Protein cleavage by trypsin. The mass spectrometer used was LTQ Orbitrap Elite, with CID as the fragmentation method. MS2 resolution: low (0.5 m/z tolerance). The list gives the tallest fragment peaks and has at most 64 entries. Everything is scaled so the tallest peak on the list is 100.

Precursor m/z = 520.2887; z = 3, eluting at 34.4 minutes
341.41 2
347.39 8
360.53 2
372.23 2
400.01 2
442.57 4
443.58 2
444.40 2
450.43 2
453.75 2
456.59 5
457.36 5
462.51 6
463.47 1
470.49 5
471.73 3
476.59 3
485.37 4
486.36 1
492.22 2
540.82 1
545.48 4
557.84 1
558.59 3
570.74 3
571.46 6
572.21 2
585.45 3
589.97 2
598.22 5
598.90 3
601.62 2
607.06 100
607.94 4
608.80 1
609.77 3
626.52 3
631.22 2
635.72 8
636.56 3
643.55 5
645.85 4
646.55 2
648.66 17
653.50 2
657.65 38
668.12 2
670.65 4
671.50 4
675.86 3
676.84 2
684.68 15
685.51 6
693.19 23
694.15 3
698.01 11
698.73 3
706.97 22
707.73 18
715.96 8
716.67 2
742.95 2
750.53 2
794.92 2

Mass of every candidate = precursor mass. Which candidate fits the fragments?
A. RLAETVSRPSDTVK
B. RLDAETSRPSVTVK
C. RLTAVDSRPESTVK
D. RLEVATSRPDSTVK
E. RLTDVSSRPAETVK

Answer: A

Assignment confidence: 99%
Fragment ions:
y3 347.39
y4 462.51
y4 isotope 463.47
b4 470.49
b5 571.46
b11^2 607.06
b12-18^2 648.66
b12^2 657.65
b6 670.65
y13-18^2 693.19
b13-18^2 698.01
b13^2 706.97